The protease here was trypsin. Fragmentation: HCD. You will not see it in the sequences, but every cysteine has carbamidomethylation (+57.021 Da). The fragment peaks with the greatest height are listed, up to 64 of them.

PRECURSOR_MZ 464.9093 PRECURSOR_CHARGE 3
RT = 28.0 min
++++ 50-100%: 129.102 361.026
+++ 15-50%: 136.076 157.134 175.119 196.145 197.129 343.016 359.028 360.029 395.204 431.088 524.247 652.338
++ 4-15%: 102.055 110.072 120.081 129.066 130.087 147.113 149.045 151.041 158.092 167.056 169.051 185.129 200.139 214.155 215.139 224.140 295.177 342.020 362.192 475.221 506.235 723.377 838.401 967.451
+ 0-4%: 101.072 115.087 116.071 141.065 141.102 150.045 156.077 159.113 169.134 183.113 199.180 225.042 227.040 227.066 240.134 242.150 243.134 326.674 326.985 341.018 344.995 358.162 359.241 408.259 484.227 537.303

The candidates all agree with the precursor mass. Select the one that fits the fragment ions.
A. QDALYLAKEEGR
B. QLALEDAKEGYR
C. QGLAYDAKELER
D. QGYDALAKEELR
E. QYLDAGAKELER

Choose B, QLALEDAKEGYR. Matches (b and y ions) = 1 for A, 11 for B, 1 for C, 1 for D and 1 for E.

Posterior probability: 99%
Peak assignments: 101.072 -> a1; 102.055 -> immonium E; 136.076 -> immonium Y; 158.092 -> y1-NH3; 175.119 -> y1; 214.155 -> a2; 224.140 -> b2-H2O; 242.150 -> b2; 295.177 -> b3-H2O; 326.674 -> y5(2+); 358.162 -> int LED; 362.192 -> y6(2+); 395.204 -> y3; 408.259 -> b4-H2O; 475.221 -> y8-H2O(2+); 484.227 -> y8(2+); 506.235 -> y4-H2O; 524.247 -> y4; 537.303 -> b5-H2O; 652.338 -> y5; 723.377 -> y6; 838.401 -> y7; 967.451 -> y8